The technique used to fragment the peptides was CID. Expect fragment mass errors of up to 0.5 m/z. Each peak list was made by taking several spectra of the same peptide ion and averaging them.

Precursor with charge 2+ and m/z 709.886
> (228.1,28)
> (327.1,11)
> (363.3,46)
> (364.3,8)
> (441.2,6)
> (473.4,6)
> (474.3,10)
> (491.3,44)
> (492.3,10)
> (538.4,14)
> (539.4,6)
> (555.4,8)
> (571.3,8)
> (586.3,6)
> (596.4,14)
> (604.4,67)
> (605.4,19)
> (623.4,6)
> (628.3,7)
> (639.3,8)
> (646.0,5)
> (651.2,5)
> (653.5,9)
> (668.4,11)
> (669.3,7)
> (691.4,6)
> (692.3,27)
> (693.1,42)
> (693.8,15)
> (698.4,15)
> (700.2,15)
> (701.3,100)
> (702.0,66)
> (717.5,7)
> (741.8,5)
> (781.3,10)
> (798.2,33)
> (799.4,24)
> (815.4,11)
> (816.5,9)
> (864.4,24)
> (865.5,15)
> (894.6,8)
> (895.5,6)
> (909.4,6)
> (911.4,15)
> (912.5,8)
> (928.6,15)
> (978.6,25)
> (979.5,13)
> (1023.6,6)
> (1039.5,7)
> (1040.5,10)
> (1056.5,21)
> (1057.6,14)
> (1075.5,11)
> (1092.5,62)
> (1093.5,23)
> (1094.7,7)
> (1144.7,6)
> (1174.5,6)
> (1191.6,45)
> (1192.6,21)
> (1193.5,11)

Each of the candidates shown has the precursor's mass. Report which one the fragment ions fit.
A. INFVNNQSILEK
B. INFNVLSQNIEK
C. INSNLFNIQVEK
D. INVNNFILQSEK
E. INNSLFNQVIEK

Selected: D, INVNNFILQSEK. Matches among the b and y ions: 8 for A, 5 for B, 4 for C, 18 for D and 5 for E.

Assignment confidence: 99%
Peak annotations: 228.1 [b2], 327.1 [b3], 363.3 [y3], 364.3 [y3+i], 441.2 [b4], 474.3 [y4-17], 491.3 [y4], 492.3 [y4+i], 538.4 [b5-17], 539.4 [b5-17+i], 555.4 [b5], 586.3 [y5-18], 596.4 [y10^2], 604.4 [y5], 605.4 [y5+i], 653.5 [y11^2], 701.3 [parent-18^2], 717.5 [y6], 815.4 [b7], 864.4 [y7], 865.5 [y7+i], 911.4 [b8-17], 912.5 [b8-17+i], 928.6 [b8], 978.6 [y8], 979.5 [y8+i], 1039.5 [b9-17], 1056.5 [b9], 1057.6 [b9+i], 1075.5 [y9-17], 1092.5 [y9], 1093.5 [y9+i], 1174.5 [y10-17], 1191.6 [y10], 1192.6 [y10+i]